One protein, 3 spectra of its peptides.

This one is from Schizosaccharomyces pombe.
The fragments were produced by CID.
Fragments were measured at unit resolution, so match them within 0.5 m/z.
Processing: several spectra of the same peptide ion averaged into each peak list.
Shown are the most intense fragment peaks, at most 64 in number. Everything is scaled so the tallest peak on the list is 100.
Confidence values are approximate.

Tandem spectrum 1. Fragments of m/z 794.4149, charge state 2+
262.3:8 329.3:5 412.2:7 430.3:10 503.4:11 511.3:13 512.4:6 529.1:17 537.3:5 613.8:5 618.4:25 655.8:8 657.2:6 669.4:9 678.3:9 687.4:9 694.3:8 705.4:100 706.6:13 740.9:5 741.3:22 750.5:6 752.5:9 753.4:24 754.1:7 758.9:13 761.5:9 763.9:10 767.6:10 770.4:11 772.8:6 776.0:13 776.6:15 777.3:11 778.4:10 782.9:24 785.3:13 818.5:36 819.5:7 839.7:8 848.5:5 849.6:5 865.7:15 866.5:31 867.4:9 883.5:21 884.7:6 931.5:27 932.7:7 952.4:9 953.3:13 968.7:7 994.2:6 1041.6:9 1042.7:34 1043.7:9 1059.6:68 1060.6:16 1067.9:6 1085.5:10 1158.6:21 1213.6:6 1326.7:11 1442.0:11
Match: VDNTVQLISDQLDK
P(correct): 99%
Lower-ranked matches: none
Peak labels:
262.3 8 y2
329.3 5 b3
412.2 7 b4-H2O
430.3 10 b4
503.4 11 y4
511.3 13 b5-H2O
512.4 6 none
529.1 17 none
537.3 5 none
613.8 5 none
618.4 25 y5
655.8 8 none
657.2 6 b6
669.4 9 none
678.3 9 none
687.4 9 y12^2 or y6-H2O
694.3 8 none
705.4 100 y6
706.6 13 y6 M+1
740.9 5 none
741.3 22 none
750.5 6 none
752.5 9 b7-H2O
753.4 24 b7-NH3
754.1 7 none
758.9 13 none
761.5 9 none
763.9 10 none
767.6 10 none
770.4 11 b7
772.8 6 none
776.0 13 none
776.6 15 none
777.3 11 none
778.4 10 none
782.9 24 none
785.3 13 precursor-H2O^2
818.5 36 y7
819.5 7 y7 M+1
839.7 8 none
848.5 5 none
849.6 5 none
865.7 15 none
866.5 31 b8-NH3
867.4 9 b8-NH3 M+1
883.5 21 b8
884.7 6 none
931.5 27 y8
932.7 7 none
952.4 9 none
953.3 13 none
968.7 7 none
994.2 6 none
1041.6 9 y9-H2O
1042.7 34 none
1043.7 9 none
1059.6 68 y9
1060.6 16 y9 M+1
1067.9 6 none
1085.5 10 b10
1158.6 21 y10
1213.6 6 b11
1326.7 11 b12
1442.0 11 none

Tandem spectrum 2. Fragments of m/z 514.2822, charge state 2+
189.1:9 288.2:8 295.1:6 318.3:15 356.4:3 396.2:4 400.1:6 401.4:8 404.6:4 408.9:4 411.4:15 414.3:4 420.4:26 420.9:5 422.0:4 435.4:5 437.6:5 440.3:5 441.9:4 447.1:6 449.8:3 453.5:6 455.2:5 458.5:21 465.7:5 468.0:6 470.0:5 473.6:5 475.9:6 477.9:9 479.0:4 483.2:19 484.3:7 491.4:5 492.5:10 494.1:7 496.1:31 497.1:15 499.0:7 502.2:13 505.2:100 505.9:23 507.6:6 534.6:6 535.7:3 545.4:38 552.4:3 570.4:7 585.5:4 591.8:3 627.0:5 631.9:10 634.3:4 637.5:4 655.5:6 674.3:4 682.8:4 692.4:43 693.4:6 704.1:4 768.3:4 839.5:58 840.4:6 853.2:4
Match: STFFSGILR
P(correct): 99%
Lower-ranked matches: none
Peak labels:
189.1 9 b2
288.2 8 y2
295.1 6 none
318.3 15 b3-H2O
356.4 3 none
396.2 4 none
400.1 6 none
401.4 8 y3
404.6 4 none
408.9 4 none
411.4 15 y7-H2O^2
414.3 4 none
420.4 26 y7^2
420.9 5 none
422.0 4 none
435.4 5 none
437.6 5 none
440.3 5 none
441.9 4 none
447.1 6 none
449.8 3 none
453.5 6 none
455.2 5 a4
458.5 21 y4
465.7 5 none
468.0 6 none
470.0 5 none
473.6 5 none
475.9 6 none
477.9 9 none
479.0 4 none
483.2 19 b4
484.3 7 b4 M+1
491.4 5 none
492.5 10 none
494.1 7 none
496.1 31 none
497.1 15 none
499.0 7 none
502.2 13 none
505.2 100 precursor-H2O^2
505.9 23 none
507.6 6 none
534.6 6 none
535.7 3 none
545.4 38 y5
552.4 3 none
570.4 7 b5
585.5 4 none
591.8 3 none
627.0 5 none
631.9 10 none
634.3 4 none
637.5 4 none
655.5 6 none
674.3 4 none
682.8 4 none
692.4 43 y6
693.4 6 y6 M+1
704.1 4 none
768.3 4 none
839.5 58 y7
840.4 6 y7 M+1
853.2 4 none

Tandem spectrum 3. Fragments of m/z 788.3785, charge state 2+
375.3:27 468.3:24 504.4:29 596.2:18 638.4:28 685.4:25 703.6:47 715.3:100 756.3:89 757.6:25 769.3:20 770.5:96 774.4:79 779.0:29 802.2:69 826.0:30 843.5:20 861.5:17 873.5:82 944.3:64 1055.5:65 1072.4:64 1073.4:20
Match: TDSSIQAASPNEDLK
P(correct): 99%
Lower-ranked matches: none
Peak labels:
375.3 27 y3
468.3 24 none
504.4 29 y4 or b5
596.2 18 none
638.4 28 none
685.4 25 b7-H2O
703.6 47 b7
715.3 100 y6
756.3 89 none
757.6 25 none
769.3 20 none
770.5 96 none
774.4 79 b8
779.0 29 none
802.2 69 y7
826.0 30 none
843.5 20 b9-H2O
861.5 17 b9
873.5 82 y8
944.3 64 y9
1055.5 65 b11-NH3 or y10-NH3
1072.4 64 y10 or b11
1073.4 20 none

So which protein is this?
Beige protein homolog 1 (lvs1, Q7LKZ7).